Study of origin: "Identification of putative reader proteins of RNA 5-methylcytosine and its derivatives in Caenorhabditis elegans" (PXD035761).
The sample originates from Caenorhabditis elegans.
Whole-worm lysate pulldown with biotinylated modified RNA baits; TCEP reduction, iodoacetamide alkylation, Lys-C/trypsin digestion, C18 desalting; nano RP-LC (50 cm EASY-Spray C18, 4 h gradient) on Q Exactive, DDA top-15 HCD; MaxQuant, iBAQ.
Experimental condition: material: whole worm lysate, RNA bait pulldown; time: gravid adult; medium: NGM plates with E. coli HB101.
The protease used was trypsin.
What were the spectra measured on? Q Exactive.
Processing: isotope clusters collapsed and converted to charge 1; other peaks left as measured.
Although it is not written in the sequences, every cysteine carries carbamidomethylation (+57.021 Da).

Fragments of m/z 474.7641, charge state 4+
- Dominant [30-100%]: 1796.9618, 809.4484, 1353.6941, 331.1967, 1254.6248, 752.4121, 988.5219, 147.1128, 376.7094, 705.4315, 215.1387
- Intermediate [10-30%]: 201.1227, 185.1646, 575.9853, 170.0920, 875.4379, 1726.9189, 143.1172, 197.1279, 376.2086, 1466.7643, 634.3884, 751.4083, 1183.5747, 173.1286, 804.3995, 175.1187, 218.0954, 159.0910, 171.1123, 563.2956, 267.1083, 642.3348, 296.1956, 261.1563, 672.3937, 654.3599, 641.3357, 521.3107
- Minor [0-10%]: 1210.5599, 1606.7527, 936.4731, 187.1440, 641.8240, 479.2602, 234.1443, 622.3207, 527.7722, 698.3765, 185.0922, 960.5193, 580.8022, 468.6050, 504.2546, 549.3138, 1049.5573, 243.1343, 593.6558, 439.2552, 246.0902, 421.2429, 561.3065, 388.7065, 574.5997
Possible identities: {"VALRADNYAIHEVLPSK": "99%"}
PTMs: none
Theoretical neutral mass: 1895.0265 Da
Matched intensity: 36%
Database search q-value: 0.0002
Measured neutral mass: 1895.027 Da
Peak assignments: y1 (147.1128), y2 (234.1443), y3 (331.1967), y6 (672.3937), y7 (809.4484), y15^3 (575.9853), y16 (1796.9618), b2 (171.1123), b12 (1353.6941), a2 (143.1172), int EVLP (439.2552), int IHEV (479.2602)